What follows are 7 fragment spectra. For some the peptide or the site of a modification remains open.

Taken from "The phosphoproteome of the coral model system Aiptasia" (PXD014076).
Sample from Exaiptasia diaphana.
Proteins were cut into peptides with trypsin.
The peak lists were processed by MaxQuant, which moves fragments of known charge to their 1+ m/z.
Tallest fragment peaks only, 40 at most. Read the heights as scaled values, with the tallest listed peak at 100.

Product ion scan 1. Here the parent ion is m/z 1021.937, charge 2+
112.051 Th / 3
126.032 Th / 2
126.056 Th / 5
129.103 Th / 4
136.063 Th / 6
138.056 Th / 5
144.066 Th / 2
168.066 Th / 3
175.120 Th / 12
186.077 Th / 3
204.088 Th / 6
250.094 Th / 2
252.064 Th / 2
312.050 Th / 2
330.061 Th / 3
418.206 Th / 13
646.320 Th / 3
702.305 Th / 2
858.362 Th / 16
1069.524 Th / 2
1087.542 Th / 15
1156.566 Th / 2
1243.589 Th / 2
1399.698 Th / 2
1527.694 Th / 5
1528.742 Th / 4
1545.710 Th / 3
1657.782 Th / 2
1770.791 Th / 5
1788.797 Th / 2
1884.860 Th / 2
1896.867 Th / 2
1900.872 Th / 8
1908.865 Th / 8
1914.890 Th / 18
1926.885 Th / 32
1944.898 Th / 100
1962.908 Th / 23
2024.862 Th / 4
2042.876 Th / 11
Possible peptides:
#1 GTEEERSS(ph)PSKEIDQDR (confidence 0.95)
PTMs: phosphorylation on S8
Share of listed intensity explained: 28%
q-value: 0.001
Fragment ions: 175.120 [y1]; 418.206 [y3]; 646.320 [y5]; 702.305 [b6]; 858.362 [b8-H3PO4]; 1069.524 [y9-H2O]; 1087.542 [y9]; 1156.566 [y10-H3PO4]; 1243.589 [y11-H3PO4]; 1399.698 [y12-H3PO4]; 1527.694 [b14-H3PO4]; 1528.742 [y13-H3PO4]; 1657.782 [y14-H3PO4]; 1770.791 [b16-H3PO4]; 2042.876 [parent]

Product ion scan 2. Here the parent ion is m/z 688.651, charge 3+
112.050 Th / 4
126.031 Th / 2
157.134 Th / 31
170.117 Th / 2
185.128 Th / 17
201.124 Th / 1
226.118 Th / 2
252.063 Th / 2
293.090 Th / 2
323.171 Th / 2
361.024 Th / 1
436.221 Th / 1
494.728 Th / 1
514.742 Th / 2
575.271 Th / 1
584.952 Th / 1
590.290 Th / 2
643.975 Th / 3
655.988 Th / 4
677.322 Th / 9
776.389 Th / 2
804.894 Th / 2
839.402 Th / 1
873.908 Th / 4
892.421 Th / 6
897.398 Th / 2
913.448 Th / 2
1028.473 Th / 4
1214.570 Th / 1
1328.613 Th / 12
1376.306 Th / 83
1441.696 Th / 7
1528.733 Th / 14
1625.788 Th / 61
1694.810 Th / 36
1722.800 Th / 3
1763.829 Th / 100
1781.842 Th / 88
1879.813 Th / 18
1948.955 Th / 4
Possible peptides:
#1 ALSS(ph)PSLNSVDHVSTQGER (confidence 0.80)
#2 ALS(ph)SPSLNSVDHVSTQGER (confidence 0.15)
Localization is not certain.
Protein's organism: Exaiptasia diaphana
Fragment ions (first sequence): 157.134 [a2]; 185.128 [b2]; 201.124 [internal-LS]; 514.742 [y9^2]; 590.290 [y5]; 655.988 [parent-H3PO4^3]; 677.322 [y6]; 776.389 [y7]; 913.448 [y8]; 1028.473 [y9]; 1214.570 [y11]; 1328.613 [y12]; 1441.696 [y13]; 1528.733 [y14]; 1625.788 [y15]; 1694.810 [y16-H3PO4]; 1781.842 [y17-H3PO4]; 1879.813 [y17]

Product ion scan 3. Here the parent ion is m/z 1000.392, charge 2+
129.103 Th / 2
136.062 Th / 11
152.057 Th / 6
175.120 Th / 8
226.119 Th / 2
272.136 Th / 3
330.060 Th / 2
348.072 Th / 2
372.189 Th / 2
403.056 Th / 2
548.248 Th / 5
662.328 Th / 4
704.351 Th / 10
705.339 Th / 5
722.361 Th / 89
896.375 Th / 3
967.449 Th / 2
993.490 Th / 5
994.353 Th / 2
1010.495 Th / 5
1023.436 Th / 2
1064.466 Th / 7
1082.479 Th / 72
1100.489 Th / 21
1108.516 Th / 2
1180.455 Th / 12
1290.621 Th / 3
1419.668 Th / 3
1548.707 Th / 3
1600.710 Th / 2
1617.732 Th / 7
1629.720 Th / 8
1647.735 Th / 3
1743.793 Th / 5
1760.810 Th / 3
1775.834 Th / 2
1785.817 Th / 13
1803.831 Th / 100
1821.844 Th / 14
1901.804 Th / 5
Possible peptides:
#1 S(ph)VSEES(ph)IDRDPPTHDR (confidence 0.65)
#2 S(ph)VS(ph)EESIDRDPPTHDR (confidence 0.15)
#3 SVS(ph)EES(ph)IDRDPPTHDR (confidence 0.10)
Localization is not certain.
Protein's organism: Exaiptasia diaphana
Fragment ions (first sequence): 175.120 [y1]; 272.136 [y2-H2O]; 548.248 [internal-PPTHD]; 704.351 [y6-H2O]; 705.339 [y6-NH3]; 722.361 [y6]; 993.490 [y8]; 1108.516 [y9]; 1180.455 [b10-H3PO4]; 1290.621 [y11-H3PO4]; 1419.668 [y12-H3PO4]; 1548.707 [y13-H3PO4]

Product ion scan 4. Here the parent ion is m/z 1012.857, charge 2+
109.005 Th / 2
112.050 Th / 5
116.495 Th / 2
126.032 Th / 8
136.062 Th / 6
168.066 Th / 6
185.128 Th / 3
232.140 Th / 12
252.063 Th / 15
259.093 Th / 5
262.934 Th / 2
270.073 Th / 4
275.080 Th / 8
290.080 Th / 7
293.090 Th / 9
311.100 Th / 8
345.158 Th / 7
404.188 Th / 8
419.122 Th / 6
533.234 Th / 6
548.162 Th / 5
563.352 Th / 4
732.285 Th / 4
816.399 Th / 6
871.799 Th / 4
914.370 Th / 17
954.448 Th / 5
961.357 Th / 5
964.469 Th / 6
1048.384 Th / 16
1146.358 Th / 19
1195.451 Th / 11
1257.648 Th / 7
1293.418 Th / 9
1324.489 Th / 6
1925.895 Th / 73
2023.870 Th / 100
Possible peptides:
#1 IAC(cam)EEEFSDS(ph)EDEGDGR (confidence 0.95)
#2 IAC(cam)EEEFS(ph)DSEDEGDGR (confidence 0.05)
Localization is not certain.
PTMs: carbamidomethylation on C3 and phosphorylation on S10
Share of listed intensity explained: 28%
Fragment ions (first sequence): 185.128 [b2]; 232.140 [y2]; 345.158 [b3]; 404.188 [y4]; 419.122 [internal-C(cam)EE]; 533.234 [y5]; 548.162 [internal-C(cam)EEE]; 732.285 [b6]; 871.799 [y15-H3PO4^2]; 961.357 [y9-H3PO4]; 1048.384 [y10-H3PO4]; 1146.358 [y10]; 1195.451 [y11-H3PO4]; 1293.418 [y11]; 1324.489 [y12-H3PO4]

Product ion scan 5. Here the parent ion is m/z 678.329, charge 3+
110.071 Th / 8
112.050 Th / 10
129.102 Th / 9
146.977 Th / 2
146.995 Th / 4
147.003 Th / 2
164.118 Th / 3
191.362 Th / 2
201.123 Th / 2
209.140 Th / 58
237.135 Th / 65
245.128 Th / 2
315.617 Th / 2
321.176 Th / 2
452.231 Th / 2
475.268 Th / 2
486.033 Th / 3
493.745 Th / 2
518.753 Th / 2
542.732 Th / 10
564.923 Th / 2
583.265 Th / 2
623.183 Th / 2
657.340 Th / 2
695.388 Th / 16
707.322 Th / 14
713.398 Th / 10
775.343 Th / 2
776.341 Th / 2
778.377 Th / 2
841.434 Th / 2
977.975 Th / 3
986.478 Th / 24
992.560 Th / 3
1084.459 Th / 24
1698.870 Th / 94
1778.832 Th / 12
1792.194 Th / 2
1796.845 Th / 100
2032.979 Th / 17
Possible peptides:
#1 HVPGSPFKVPIS(ph)PSSDSSK (confidence 0.90)
PTMs: phosphorylation on S12
Share of listed intensity explained: 85%
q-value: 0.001
Fragment ions: 110.071 [Imm-H]; 129.102 [y1-H2O]; 209.140 [a2]; 237.135 [b2]; 245.128 [internal-PF]; 321.176 [y3]; 475.268 [b9^2]; 493.745 [y10-H3PO4^2]; 542.732 [y10^2]; 583.265 [y11-H2O^2]; 707.322 [y7]; 776.341 [y8-H3PO4]; 778.377 [y14^2]; 986.478 [y10-H3PO4]; 1084.459 [y10]; 1698.870 [y17-H3PO4]; 1778.832 [y17-H2O]; 1796.845 [y17]; 2032.979 [parent]

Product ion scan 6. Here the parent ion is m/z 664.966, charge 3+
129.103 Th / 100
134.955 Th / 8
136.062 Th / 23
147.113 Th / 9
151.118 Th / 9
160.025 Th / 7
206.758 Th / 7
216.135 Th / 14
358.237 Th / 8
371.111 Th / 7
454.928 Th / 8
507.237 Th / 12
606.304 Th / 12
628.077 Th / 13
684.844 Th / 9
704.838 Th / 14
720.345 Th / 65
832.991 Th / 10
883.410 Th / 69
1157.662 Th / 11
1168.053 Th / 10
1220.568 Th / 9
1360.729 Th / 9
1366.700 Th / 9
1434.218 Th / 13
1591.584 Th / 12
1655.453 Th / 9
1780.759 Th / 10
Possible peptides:
#1 SKSTT(ph)PANDKYNVSNMR (confidence 0.40)
#2 SKS(ph)TTPANDKYNVSNMR (confidence 0.30)
#3 SKST(ph)TPANDKYNVSNMR (confidence 0.10)
Localization is not certain.
Protein's organism: Exaiptasia diaphana
Fragment ions (first sequence): 216.135 [b2]; 507.237 [y4]; 606.304 [y5]; 704.838 [y12^2]; 720.345 [y6]; 883.410 [y7]

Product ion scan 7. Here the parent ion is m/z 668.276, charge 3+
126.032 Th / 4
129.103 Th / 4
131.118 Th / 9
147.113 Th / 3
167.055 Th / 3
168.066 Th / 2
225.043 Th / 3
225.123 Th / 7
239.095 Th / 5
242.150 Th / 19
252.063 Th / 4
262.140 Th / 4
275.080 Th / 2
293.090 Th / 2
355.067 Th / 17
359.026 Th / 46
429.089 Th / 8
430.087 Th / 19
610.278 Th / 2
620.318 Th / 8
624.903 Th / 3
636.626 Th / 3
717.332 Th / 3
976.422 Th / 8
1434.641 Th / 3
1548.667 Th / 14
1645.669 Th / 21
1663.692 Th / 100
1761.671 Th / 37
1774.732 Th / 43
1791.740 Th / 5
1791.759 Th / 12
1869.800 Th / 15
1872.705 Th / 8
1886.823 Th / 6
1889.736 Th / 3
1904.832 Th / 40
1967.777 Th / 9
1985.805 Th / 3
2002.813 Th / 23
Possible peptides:
#1 LQDDVDKDTGS(ph)DDKEDK (confidence 0.70)
#2 LQDDVDKDT(ph)GSDDKEDK (confidence 0.25)
Localization is not certain.
Fragment ions (first sequence): 129.103 [y1-H2O]; 147.113 [y1]; 225.123 [b2-NH3]; 242.150 [b2]; 262.140 [y2]; 610.278 [y11-H3PO4^2]; 976.422 [y9-H3PO4]; 1548.667 [y14-H3PO4]; 1663.692 [y15-H3PO4]; 1761.671 [y15]; 1791.759 [y16-H3PO4]; 1872.705 [y16-NH3]; 1889.736 [y16]; 2002.813 [parent]